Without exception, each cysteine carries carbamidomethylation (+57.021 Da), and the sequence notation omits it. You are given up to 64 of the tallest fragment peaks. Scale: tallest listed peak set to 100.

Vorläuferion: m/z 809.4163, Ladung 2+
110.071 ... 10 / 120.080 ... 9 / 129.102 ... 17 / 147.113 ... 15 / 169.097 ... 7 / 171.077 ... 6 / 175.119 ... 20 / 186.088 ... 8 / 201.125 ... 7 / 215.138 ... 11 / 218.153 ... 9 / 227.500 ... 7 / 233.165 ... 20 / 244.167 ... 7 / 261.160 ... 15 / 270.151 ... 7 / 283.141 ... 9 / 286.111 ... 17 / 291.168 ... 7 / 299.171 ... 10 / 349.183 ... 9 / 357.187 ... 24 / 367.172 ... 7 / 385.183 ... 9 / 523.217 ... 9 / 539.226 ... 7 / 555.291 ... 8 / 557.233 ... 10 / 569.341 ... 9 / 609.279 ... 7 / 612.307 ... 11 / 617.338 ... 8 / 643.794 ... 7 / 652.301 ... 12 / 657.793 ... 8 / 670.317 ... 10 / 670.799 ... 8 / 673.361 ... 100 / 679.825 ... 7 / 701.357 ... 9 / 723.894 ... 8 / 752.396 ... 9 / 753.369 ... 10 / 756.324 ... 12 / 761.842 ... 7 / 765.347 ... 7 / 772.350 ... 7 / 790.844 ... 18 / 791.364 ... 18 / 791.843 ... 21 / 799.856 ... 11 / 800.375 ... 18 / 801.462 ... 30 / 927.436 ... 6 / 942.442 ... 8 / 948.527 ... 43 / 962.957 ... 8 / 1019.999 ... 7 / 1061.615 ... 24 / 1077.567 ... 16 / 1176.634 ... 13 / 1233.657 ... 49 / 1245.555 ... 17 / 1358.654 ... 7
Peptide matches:
1. GGGGGVGDIFKPNISSR: 0.99
Mass error: -5.6 ppm
Explained intensity: 53%
Bond coverage: 11 of 16
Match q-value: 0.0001
Taxon: Bos taurus
Annotation: imm F at 120.08 | y1 at 175.12 | int. IS at 201.13 | int. IF-CO at 233.17 | int. IF at 261.16 | b5 at 286.11 | y3 at 349.18 | a6 at 357.19 | b6-H2O at 367.17 | b6 at 385.18 | b8-H2O at 539.23 | b8 at 557.23 | y11^2 at 617.34 | b9-H2O at 652.30 | b9 at 670.32 | y6 at 673.36 | y14^2 at 723.89 | y15^2 at 752.40 | y7 at 801.46 | y8 at 948.53 | y9 at 1061.62 | y10 at 1176.63 | y11 at 1233.66

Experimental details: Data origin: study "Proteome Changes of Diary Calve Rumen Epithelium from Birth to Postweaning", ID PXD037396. The biological source of the sample is Bos taurus. Sample details: strain: Holstein; material: rumen epithelium. Enzymatic digestion was performed using trypsin. Instrument used: Q Exactive HF. Fragmentation used: HCD.